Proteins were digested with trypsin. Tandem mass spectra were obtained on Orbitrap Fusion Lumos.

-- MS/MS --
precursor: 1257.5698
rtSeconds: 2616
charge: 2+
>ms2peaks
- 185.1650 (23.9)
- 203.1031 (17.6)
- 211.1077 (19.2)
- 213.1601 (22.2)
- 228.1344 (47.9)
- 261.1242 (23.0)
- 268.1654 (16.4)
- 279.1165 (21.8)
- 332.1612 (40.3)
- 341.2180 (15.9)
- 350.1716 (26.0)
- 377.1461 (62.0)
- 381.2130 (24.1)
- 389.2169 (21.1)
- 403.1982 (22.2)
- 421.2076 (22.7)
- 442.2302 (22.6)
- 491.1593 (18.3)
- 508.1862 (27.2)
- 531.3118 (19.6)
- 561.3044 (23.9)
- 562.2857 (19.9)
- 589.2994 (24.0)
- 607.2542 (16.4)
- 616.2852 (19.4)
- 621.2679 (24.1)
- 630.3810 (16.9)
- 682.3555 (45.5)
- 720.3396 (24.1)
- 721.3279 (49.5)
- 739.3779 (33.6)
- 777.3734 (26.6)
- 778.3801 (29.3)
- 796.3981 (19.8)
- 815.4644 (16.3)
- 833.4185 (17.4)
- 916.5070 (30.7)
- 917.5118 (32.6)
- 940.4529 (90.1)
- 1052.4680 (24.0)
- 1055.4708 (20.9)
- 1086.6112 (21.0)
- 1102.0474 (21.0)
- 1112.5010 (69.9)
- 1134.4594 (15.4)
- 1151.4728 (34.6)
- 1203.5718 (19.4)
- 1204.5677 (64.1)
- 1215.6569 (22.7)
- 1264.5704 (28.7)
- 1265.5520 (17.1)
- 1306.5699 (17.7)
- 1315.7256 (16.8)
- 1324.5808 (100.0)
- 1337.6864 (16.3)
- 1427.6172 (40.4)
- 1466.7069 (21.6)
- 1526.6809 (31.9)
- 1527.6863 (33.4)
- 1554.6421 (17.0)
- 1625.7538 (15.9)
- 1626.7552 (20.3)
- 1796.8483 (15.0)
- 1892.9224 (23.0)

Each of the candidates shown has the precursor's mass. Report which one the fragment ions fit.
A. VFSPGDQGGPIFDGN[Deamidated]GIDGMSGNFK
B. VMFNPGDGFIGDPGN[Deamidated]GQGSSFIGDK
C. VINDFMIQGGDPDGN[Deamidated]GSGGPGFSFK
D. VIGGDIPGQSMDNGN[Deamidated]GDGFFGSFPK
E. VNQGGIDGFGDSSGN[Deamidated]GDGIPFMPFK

Chosen: C (VINDFMIQGGDPDGN[Deamidated]GSGGPGFSFK). Counting the matched b and y ions gives 0 for A, 1 for B, 13 for C, 4 for D and 0 for E.

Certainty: 99%
Peaks accounted for:
* 381.2130 = y3
* 682.3555 = y6
* 739.3779 = y7
* 796.3981 = y8
* 940.4529 = y10
* 1055.4708 = y11
* 1112.5010 = y12
* 1324.5808 = y14
* 213.1601 = b2
* 442.2302 = b4
* 589.2994 = b5
* 720.3396 = b6
* 833.4185 = b7
* 1306.5699 = y14-H2O
* 185.1650 = a2
* 561.3044 = a5
* 377.1461 = int(NDF)
* 508.1862 = int(NDFM)